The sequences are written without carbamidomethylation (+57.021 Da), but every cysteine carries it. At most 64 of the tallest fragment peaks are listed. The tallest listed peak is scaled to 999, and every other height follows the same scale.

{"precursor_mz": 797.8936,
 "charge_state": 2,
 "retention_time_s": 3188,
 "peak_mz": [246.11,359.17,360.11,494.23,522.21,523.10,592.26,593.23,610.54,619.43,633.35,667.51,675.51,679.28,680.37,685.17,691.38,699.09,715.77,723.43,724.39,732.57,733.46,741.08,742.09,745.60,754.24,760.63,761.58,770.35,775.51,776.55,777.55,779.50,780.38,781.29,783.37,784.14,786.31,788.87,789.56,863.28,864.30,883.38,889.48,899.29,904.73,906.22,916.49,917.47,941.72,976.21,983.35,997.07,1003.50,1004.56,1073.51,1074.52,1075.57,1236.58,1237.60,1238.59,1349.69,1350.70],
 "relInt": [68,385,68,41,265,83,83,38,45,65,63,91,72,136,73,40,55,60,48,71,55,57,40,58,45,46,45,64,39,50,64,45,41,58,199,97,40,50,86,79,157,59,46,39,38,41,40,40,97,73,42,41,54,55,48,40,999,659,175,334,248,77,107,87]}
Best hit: NMLYPLALSYLCH
Probability: 60%
Alternatives: NMLYPLALSYICH (40%)
The sequence fits with Ile and with Leu.
Precursor neutral mass: 1593.773 Da
Interpreted peaks (best match): b2 = 246.11; b3 = 359.17; b3 isotope = 360.11; a4 = 494.23; b4 = 522.21; b4 isotope = 523.10; y4 = 592.26; y4 isotope = 593.23; y11++ = 675.51; y5 = 679.28; y5 isotope = 680.37; b7-NH3 = 786.31; precursor-H2O++ = 788.87; b8 = 916.49; b9 = 1003.50; y9 = 1073.51; y9 isotope = 1074.52; y10 = 1236.58; y10 isotope = 1237.60; y11 = 1349.69; y11 isotope = 1350.70

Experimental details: Mass spectrometer Orbitrap Fusion ETD, fragmentation CID. The fragment scans are low resolution (about ±0.5 m/z). The sample consists of synthetic peptides.